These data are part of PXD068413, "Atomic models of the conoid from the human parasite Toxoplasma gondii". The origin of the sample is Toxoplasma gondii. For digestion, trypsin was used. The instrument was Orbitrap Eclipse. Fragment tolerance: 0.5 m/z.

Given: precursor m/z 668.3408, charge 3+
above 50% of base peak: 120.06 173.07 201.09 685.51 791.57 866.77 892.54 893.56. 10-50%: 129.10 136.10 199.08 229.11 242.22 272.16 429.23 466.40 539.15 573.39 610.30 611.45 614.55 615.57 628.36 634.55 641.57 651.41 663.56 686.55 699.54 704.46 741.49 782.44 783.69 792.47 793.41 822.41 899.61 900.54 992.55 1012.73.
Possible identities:
1. SLAPGGTDEAIVTSMNQALK (90%)
Modifications: none; Protein match: Myosin E (TGME49_239560, A0A125YIV9); Position in protein: 558-577; Protein's organism: Toxoplasma gondii; Neutral mass: 2002.001 Da
Ions assigned:
* 201.09 = b2
* 242.22 = y2-H2O or b6²⁺
* 272.16 = b3
* 573.39 = y5
* 641.57 = b14-H2O²⁺
* 699.54 = b8
* 704.46 = y6
* 791.57 = y7
* 792.47 = y7 iso1
* 866.77 = y17²⁺
* 892.54 = y8
* 893.56 = y8 iso1
* 899.61 = b10
* 1012.73 = b11